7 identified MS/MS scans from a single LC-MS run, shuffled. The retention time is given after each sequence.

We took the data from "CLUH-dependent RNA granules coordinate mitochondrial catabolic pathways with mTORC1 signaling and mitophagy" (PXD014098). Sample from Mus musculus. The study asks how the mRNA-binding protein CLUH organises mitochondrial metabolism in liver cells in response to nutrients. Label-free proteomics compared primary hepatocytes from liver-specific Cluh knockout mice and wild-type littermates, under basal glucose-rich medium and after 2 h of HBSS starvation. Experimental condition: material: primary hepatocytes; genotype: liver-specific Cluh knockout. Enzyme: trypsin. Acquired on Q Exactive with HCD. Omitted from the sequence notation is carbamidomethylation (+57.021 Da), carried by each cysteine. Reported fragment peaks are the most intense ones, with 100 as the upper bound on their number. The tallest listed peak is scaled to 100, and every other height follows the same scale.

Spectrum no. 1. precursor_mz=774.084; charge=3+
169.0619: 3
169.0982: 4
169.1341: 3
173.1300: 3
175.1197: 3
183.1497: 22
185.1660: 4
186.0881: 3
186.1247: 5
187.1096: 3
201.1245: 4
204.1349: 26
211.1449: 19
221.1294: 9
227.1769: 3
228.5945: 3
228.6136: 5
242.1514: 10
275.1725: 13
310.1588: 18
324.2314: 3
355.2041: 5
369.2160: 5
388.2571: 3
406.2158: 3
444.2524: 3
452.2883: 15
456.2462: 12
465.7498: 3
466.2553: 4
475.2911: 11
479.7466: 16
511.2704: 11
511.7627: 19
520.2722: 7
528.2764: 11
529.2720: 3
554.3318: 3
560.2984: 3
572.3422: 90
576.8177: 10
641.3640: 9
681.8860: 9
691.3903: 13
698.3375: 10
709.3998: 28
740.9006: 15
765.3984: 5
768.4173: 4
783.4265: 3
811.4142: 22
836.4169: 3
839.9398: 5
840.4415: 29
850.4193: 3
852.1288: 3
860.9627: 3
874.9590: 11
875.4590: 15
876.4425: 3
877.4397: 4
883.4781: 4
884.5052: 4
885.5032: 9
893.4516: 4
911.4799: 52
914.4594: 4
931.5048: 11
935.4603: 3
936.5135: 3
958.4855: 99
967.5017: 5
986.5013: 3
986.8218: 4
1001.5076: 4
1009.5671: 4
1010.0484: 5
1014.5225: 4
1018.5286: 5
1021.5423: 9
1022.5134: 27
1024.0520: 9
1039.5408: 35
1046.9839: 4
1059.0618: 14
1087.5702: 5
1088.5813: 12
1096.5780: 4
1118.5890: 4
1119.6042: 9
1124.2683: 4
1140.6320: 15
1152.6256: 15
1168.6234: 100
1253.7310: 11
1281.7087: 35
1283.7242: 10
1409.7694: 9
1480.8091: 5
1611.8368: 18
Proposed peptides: {"(pyro)-QMLGERLFPLIQAMHPSLAGK": "99%"}
Labelled peaks: 173.1300: int. SL-CO, 183.1497: int. PL-CO, 186.1247: y2-H2O, 187.1096: y2-NH3, 201.1245: int. SL, 204.1349: y2, 211.1449: int. PL, 227.1769: int. LI, 242.1514: int. IQ, 275.1725: y3, 324.2314: int. PLI, 355.2041: y7(2+), 369.2160: int. PSLA, 388.2571: y4, 406.2158: b7(2+), 452.2883: int. PLIQ, 456.2462: y9(2+), 475.2911: y5, 479.7466: b8(2+), 511.2704: y10-H2O(2+), 511.7627: y10-NH3(2+), 520.2722: y10(2+), 528.2764: b9(2+), 554.3318: y6-H2O, 572.3422: y6, 576.8177: y11(2+), 641.3640: b11(2+), 681.8860: y13(2+), 691.3903: y7-H2O, 698.3375: b6, 709.3998: y7, 740.9006: b13(2+), 768.4173: prec-NH3(3+), 783.4265: a7, 811.4142: b7, 840.4415: y8, 874.9590: b15(2+), 875.4590: b15(2+)+i, 911.4799: y9, 958.4855: b8, 1014.5225: b18-H2O(2+), 1021.5423: y10-H2O, 1022.5134: y10-NH3, 1039.5408: y10, 1059.0618: b19(2+), 1087.5702: b20(2+), 1140.6320: a10, 1152.6256: y11, 1168.6234: b10, 1281.7087: b11, 1409.7694: b12, 1480.8091: b13, 1611.8368: b14
RT (min): 224.3

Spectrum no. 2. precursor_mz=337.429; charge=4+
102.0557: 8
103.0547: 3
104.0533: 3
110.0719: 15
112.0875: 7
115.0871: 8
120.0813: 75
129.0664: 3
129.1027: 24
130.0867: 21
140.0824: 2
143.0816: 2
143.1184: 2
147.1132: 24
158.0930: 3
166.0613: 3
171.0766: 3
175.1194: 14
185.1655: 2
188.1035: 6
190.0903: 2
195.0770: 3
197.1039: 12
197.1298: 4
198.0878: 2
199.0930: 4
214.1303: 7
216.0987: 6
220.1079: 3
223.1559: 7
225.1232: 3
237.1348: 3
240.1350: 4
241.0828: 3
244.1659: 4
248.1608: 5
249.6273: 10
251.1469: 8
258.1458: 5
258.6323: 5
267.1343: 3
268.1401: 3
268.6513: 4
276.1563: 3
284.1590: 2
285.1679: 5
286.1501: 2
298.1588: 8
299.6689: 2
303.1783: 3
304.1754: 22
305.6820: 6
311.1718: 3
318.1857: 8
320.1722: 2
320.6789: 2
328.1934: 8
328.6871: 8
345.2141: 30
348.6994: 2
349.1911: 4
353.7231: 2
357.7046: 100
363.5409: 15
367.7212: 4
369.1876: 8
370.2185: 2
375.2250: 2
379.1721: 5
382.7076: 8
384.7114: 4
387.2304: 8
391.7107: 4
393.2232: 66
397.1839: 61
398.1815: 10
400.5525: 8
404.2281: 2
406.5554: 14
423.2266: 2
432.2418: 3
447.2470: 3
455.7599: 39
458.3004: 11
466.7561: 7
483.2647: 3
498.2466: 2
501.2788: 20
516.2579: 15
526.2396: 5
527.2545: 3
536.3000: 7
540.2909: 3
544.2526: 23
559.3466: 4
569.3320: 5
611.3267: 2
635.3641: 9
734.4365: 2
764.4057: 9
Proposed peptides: {"EERFAGRPTQR": "99%"}
Labelled peaks: 102.0557: a1, 112.0875: immonium R-NH3, 120.0813: immonium F, 129.0664: int. AG, 158.0930: y1-NH3, 175.1194: y1, 199.0930: b3-H2O(2+), 214.1303: int. GR, 241.0828: b2-H2O, 285.1679: y2-H2O, 286.1501: y2-NH3, 303.1783: y2, 304.1754: int. RF, 320.6789: y5-NH3(2+), 348.6994: y6-H2O(2+), 349.1911: y6-NH3(2+), 357.7046: y6(2+), 363.5409: y9(3+), 384.7114: y7-NH3(2+), 393.2232: y7(2+), 397.1839: b3-H2O, 404.2281: y3, 406.5554: y10(3+), 466.7561: y8(2+), 483.2647: y4-H2O, 501.2788: y4, 536.3000: y9-NH3(2+), 544.2526: b4-H2O
RT (min): 18.5

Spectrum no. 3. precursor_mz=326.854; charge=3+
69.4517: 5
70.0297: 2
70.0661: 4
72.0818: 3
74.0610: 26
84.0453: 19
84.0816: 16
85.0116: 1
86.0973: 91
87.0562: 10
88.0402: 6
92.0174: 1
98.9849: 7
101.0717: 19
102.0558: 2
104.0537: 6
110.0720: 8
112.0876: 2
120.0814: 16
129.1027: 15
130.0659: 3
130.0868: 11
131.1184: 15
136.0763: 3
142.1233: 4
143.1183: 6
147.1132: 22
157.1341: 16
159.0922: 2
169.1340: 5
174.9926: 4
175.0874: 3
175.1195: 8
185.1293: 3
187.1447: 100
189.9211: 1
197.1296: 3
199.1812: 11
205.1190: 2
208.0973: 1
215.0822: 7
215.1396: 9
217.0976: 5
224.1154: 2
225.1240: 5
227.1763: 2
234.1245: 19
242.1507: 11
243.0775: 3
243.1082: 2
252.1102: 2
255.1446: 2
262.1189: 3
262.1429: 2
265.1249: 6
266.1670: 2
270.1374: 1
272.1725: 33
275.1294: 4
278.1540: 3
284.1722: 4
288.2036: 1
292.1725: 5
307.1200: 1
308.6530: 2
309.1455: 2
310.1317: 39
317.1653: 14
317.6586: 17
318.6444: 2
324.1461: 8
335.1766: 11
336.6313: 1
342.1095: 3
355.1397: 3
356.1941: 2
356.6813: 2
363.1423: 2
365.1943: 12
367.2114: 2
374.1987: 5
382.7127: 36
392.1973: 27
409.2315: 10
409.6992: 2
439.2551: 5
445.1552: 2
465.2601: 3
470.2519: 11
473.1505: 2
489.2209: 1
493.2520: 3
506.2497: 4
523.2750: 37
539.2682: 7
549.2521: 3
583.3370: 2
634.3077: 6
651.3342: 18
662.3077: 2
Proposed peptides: {"TLLQNHPR": "99%"}
Labelled peaks: 70.0661: immonium P, 74.0610: a1, 84.0453: immonium Q-NH3, 86.0973: immonium L/I, 87.0562: immonium N, 101.0717: immonium Q, 110.0720: immonium H, 112.0876: immonium R-NH3, 175.1195: y1, 187.1447: a2, 197.1296: b2-H2O, 199.1812: int. LL-CO, 205.1190: y3(2+), 215.1396: b2, 224.1154: int. NH-CO, 227.1763: int. LL, 242.1507: int. LQ, 243.1082: int. QN, 252.1102: int. NH, 255.1446: y2-NH3, 262.1429: y4(2+), 272.1725: y2, 317.6586: y5-NH3(2+), 356.1941: int. LQN, 374.1987: y6-NH3(2+), 382.7127: y6(2+), 409.2315: y3, 439.2551: y7(2+), 493.2520: int. LQNH, 506.2497: y4-NH3, 523.2750: y4, 634.3077: y5-NH3, 651.3342: y5
RT (min): 27.9

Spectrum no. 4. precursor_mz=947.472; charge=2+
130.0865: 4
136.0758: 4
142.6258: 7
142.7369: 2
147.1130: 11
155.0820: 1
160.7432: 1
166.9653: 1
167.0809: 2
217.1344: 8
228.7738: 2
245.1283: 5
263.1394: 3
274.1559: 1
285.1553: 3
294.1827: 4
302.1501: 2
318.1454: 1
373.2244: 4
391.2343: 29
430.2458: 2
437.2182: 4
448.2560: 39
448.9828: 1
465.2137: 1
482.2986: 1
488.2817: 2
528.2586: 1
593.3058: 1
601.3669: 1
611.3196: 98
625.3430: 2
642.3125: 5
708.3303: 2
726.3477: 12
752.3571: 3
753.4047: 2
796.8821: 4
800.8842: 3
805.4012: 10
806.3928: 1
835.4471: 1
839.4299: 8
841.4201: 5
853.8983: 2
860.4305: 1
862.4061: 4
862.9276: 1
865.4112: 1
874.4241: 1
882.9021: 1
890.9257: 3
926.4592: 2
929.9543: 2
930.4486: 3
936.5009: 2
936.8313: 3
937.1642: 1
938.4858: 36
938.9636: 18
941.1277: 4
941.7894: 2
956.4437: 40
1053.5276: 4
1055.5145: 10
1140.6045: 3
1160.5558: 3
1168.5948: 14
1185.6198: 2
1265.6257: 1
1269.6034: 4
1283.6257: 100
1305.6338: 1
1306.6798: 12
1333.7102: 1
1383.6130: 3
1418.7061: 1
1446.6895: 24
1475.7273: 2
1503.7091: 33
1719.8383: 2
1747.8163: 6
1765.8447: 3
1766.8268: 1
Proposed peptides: {"LGNPSRSEDVLDYGPFK": "99%"}
Labelled peaks: 130.0865: y1-NH3, 136.0758: immonium Y, 147.1130: y1, 155.0820: int. GP, 217.1344: int. PF-CO, 245.1283: int. PF, 285.1553: b3, 294.1827: y2, 302.1501: int. GPF, 318.1454: int. YGP, 373.2244: y3-H2O, 391.2343: y3, 430.2458: y4-H2O, 448.2560: y4, 465.2137: int. YGPF, 528.2586: b10(2+), 611.3196: y5, 625.3430: b6, 642.3125: b12(2+), 708.3303: y6-H2O, 726.3477: y6, 752.3571: b14(2+), 796.8821: y14-NH3(2+), 800.8842: b15(2+), 805.4012: y14(2+), 839.4299: y7, 841.4201: b8, 853.8983: y15-NH3(2+), 865.4112: b16-H2O(2+), 874.4241: b16(2+), 890.9257: y16(2+), 938.9636: prec-NH3(2+), 956.4437: b9, 1053.5276: y9, 1055.5145: b10, 1140.6045: a11, 1168.5948: b11, 1265.6257: b12-H2O, 1269.6034: y11, 1283.6257: b12, 1446.6895: b13, 1503.7091: b14, 1719.8383: a16, 1747.8163: b16
RT (min): 123.9

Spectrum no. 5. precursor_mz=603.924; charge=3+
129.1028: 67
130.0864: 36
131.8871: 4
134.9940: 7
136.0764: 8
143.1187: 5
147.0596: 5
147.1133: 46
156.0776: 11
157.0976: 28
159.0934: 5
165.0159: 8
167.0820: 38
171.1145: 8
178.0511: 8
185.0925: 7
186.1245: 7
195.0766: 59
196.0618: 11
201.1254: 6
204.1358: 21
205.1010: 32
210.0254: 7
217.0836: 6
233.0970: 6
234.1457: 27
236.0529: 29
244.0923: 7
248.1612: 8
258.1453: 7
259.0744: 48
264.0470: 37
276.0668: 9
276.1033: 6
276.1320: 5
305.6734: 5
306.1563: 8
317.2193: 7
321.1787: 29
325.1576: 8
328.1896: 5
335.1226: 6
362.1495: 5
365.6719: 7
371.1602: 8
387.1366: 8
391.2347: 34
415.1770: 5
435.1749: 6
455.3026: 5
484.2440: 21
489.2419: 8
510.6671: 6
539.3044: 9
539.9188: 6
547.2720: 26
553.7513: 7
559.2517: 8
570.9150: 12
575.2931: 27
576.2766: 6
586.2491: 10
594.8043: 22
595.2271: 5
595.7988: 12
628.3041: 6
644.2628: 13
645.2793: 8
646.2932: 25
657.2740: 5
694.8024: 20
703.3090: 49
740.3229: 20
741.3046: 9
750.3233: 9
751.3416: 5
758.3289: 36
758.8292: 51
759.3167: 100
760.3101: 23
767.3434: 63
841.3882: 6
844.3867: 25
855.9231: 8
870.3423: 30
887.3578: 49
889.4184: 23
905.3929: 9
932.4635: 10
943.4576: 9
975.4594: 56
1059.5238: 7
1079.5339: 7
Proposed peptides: {"EM(ox)QNRTFQDCYSSK": "99%"}
Labelled peaks: 129.1028: y1-H2O, 130.0864: y1-NH3, 136.0764: immonium Y, 147.1133: y1, 234.1457: y2, 244.0923: int. QD, 259.0744: b2-H2O, 276.0668: int. DC, 276.1033: int. M(ox)Q, 321.1787: y3, 387.1366: b3-H2O, 435.1749: y7-H2O(2+), 484.2440: y4, 646.2932: y10(2+), 657.2740: b5-H2O, 694.8024: y11-NH3(2+), 703.3090: y11(2+), 758.3289: b6-H2O, 758.8292: y12-NH3(2+), 759.3167: b6-NH3, 767.3434: y12(2+), 887.3578: y7, 905.3929: b7-H2O
RT (min): 36.4

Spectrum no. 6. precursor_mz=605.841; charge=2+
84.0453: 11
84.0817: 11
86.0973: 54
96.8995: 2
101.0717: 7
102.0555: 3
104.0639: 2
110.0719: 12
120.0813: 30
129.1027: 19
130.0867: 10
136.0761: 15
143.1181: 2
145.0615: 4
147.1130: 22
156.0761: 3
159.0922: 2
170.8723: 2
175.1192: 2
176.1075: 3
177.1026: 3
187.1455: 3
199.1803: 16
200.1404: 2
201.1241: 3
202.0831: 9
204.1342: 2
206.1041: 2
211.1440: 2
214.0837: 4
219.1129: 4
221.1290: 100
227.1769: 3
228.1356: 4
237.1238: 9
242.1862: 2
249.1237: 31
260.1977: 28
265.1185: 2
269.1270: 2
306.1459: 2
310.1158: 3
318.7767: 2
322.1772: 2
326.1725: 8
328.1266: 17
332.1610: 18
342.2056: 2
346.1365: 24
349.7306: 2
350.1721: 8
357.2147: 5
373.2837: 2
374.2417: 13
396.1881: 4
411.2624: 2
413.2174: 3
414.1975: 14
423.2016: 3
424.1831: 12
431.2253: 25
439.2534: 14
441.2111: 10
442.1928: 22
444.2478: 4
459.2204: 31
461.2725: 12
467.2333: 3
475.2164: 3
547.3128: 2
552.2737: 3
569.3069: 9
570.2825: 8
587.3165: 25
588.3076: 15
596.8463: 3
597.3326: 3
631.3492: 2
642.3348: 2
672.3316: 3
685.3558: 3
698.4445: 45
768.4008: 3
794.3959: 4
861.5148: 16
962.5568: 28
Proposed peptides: {"TFTYPLDLIK": "99%"}
Labelled peaks: 84.0817: immonium K-NH3, 86.0973: immonium L/I, 120.0813: immonium F, 129.1027: y1-H2O, 130.0867: y1-NH3, 136.0761: immonium Y, 147.1130: y1, 199.1803: int. LI-CO, 211.1440: int. PL, 221.1290: a2, 227.1769: int. LI, 237.1238: int. TY-CO, 242.1862: y2-H2O, 249.1237: b2, 260.1977: y2, 265.1185: int. TY, 322.1772: a3, 326.1725: int. PLD, 332.1610: b3-H2O, 342.2056: int. LDL, 349.7306: y6(2+), 350.1721: b3, 373.2837: y3, 439.2534: int. PLDL, 597.3326: prec-NH3(2+), 698.4445: y6, 861.5148: y7, 962.5568: y8
RT (min): 167.9

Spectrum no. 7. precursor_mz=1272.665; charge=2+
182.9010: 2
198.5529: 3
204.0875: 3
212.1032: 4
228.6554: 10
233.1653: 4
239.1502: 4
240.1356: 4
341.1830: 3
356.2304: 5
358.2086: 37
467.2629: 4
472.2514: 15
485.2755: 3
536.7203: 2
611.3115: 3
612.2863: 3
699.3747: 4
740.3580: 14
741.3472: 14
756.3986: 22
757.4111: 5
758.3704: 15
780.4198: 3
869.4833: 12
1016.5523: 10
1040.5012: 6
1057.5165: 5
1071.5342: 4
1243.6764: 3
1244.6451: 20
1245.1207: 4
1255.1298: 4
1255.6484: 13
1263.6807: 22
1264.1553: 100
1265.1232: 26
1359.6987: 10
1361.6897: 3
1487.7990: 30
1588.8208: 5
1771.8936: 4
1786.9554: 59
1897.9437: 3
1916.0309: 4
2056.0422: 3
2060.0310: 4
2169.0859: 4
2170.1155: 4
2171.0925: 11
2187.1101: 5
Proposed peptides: {"QKVEGSEPTTPFNLFIGNLNPNK": "99%"}
Labelled peaks: 212.1032: int. NP, 239.1502: b2-H2O, 240.1356: b2-NH3, 341.1830: y3-NH3, 356.2304: b3, 358.2086: y3, 467.2629: b4-H2O, 472.2514: y4, 485.2755: b4, 611.3115: b6-H2O, 699.3747: y6, 740.3580: b7-H2O, 741.3472: b7-NH3, 756.3986: y7, 758.3704: b7, 869.4833: y8, 1016.5523: y9, 1040.5012: b10-NH3, 1057.5165: b10, 1243.6764: y11, 1264.1553: prec-NH3(2+), 1487.7990: y13, 1771.8936: b16-NH3, 1786.9554: y16, 2056.0422: b19-NH3, 2060.0310: y19, 2169.0859: b20-H2O, 2171.0925: y20-H2O, 2187.1101: b20
RT (min): 183.9